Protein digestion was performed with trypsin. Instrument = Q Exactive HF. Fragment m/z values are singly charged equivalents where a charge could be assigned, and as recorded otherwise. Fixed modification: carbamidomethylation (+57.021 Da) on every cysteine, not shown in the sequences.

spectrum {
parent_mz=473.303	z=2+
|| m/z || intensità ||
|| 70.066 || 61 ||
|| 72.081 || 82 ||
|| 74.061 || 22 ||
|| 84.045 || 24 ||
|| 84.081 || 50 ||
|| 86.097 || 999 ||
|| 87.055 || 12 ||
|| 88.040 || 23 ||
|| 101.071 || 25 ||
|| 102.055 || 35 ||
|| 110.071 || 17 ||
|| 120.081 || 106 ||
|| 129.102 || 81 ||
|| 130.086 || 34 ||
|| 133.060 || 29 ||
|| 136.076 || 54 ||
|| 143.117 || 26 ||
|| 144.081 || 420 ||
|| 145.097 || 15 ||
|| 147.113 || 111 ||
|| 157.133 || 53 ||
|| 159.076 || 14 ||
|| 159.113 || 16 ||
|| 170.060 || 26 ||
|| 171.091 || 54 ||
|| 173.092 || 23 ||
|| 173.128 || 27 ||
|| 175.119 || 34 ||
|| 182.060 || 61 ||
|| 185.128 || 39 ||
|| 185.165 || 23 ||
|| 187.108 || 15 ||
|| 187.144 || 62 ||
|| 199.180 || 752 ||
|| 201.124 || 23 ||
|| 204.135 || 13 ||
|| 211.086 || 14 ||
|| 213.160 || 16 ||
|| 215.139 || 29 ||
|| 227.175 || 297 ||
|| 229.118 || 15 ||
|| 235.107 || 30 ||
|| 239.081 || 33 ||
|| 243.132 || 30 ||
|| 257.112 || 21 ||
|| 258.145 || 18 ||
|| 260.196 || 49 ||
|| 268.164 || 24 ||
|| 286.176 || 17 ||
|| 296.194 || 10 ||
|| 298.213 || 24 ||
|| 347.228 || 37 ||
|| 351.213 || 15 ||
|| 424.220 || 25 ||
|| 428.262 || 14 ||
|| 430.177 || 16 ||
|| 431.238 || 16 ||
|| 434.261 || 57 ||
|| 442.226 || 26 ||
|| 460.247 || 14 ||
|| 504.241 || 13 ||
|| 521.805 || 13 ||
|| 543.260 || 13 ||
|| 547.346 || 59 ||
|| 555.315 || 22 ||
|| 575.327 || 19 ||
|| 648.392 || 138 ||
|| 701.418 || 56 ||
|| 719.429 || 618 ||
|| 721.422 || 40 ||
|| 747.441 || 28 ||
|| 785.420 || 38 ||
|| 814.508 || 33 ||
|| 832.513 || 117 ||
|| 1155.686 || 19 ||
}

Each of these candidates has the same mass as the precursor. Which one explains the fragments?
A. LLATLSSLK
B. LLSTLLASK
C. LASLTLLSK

A fits best.

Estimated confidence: 99%
Ion assignments: 147.113 = y1, 260.196 = y2, 347.228 = y3, 434.261 = y4, 547.346 = y5, 648.392 = y6, 719.429 = y7, 832.513 = y8, 227.175 = b2, 298.213 = b3, 129.102 = y1-H2O, 130.086 = y1-NH3, 701.418 = y7-H2O, 351.213 = y7-H2O^2, 814.508 = y8-H2O, 199.180 = a2, 145.097 = internal AT-CO, 157.133 = internal LA-CO, 173.092 = internal AT, 173.128 = internal LS-CO, 185.128 = internal LA, 187.144 = internal TL-CO, 201.124 = internal LS, 215.139 = internal TL, 268.164 = internal LAT-H2O, 286.176 = internal LAT, 74.061 = Imm-T, 84.081 = Imm-K-NH3, 86.097 = Imm-L/I